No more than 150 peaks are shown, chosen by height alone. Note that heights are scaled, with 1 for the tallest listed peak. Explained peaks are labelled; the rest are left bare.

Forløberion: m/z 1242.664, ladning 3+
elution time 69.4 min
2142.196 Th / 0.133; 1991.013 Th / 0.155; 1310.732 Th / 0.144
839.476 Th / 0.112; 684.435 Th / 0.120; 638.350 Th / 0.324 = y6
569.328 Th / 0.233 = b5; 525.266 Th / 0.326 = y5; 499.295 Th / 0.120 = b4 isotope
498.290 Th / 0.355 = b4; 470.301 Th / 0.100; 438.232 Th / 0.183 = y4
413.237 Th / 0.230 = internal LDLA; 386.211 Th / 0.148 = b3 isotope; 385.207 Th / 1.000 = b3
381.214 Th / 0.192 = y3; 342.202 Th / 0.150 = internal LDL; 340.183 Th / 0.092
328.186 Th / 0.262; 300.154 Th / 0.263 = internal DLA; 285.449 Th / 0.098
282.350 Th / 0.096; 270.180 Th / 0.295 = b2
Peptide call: (cam)-VLDLAIPVNRPGQIQSFLLSGNQNQQSILSGFSK
Conf.: very low
Alternatives: (cam)-VLDLAIPVNRPGQLQSFLLSGNQNQQSILSGFSK, very low
Neutral mass: 3724.970 Da

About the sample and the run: The peptides result from digestion with trypsin. Fragmentation method: HCD.